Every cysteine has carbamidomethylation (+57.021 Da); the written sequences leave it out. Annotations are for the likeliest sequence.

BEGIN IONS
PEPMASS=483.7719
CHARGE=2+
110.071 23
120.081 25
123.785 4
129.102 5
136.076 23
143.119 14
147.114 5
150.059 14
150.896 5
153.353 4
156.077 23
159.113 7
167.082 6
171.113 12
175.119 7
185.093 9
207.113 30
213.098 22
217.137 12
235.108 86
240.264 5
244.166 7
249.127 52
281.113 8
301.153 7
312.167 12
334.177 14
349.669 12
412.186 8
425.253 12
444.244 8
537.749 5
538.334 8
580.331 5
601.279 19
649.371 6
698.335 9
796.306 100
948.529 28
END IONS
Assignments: 156.077: y1, 213.098: y2, 312.167: y3, 425.253: y4, 538.334: y5, 301.153: b3, 649.371: y6-NH3, 412.186: b4-NH3, 110.071: imm. H
Likeliest peptide: QTAQLIVGH (high)
Monoisotopic mass: 965.5294 Da
Error: -0.2 ppm
Bond coverage: 6 of 8
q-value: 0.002
Protein: Constitutive coactivator of PPAR-gamma-like protein 2 (FAM120C, Q9NX05)
Observed mass: 965.529 Da
Order not shown by the fragments: Q1-A3

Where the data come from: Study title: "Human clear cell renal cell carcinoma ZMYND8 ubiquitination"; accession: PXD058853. The sample was prepared from Homo sapiens. The sample: strain: HEK293T; material: cell lysate immunoprecipitate; genotype: overexpression of tagged ZMYND8, ubiquitin and SPOP. Digestion was done with trypsin. Mass spectrometer used: LTQ Orbitrap Elite. Processing: isotope clusters collapsed and converted to charge 1; other peaks left as measured.